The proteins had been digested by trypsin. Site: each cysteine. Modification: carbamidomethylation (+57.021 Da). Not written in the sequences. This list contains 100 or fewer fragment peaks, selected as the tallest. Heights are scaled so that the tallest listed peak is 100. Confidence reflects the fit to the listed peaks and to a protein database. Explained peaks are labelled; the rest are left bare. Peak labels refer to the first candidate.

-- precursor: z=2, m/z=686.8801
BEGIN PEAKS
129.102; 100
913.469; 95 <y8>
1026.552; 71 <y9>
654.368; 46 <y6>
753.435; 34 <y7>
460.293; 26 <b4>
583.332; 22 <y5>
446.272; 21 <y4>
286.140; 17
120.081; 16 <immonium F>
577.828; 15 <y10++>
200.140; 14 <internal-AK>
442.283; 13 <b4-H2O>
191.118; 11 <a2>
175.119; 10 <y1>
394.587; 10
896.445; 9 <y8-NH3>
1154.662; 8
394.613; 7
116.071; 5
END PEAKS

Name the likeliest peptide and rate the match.
FAKLCVAHGITR
Est. probability: 0.99

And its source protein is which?
Alpha-2u globulin (Mup4l4, F7EMS3), residues 153 to 164 (other genes whose proteins hold it: 4).

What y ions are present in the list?
y1, y4, y5, y6, y7, y8, y9 and y10.

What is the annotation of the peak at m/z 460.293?
What appears at m/z 460.293 is b4, namely the first 4 residues (FAKL), charge 1+.